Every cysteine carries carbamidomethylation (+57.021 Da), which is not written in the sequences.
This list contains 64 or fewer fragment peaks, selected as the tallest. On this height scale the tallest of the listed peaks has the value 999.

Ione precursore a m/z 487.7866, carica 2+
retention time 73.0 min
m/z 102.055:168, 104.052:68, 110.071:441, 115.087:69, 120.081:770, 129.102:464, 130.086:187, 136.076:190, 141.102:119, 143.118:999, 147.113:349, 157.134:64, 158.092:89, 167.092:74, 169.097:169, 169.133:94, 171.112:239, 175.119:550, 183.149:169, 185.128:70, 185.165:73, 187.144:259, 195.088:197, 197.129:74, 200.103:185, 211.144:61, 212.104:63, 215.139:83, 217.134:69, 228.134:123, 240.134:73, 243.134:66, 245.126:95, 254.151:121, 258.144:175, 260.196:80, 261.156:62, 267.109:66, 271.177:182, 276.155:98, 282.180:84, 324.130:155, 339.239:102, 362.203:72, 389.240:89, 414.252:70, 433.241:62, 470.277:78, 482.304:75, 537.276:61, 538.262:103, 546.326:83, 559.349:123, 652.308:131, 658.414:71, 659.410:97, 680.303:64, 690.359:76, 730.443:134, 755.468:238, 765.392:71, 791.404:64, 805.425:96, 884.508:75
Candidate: FPALLATNK
Est. probability: 99%
Molecular formula: C46H75N11O12 | Calculated monoisotopic mass: 973.5597 Da | Error: -1.0 ppm | Explained intensity: 26% | Cleavages seen: 8 of 8 | Source protein: Anti-sigma factor, negative regulator of sigma24 activity (rseB, Q1LKM6) | Position in protein: 133-141
What each peak is: 147.113 = y1, 261.156 = y2, 362.203 = y3, 433.241 = y4, 546.326 = y5, 659.410 = y6, 730.443 = y7, 414.252 = y8^2, 245.126 = b2, 129.102 = y1-18, 130.086 = y1-17, 217.134 = a2, 282.180 = internal-PAL, 120.081 = immonium F
Probably mixed in: GLTIGHEPVGIIEK, charge 3, m/z 488.28; its peaks: 171.112 = b2, 276.155 = y2, 389.240 = y3, 658.414 = y6, 755.468 = y7, 805.425 = b8, 884.508 = y8

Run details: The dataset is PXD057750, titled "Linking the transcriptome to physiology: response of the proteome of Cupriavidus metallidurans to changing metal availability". The origin of the sample is Cupriavidus metallidurans CH34. Proteolysis: trypsin. These are HCD spectra acquired on Orbitrap Exploris 480.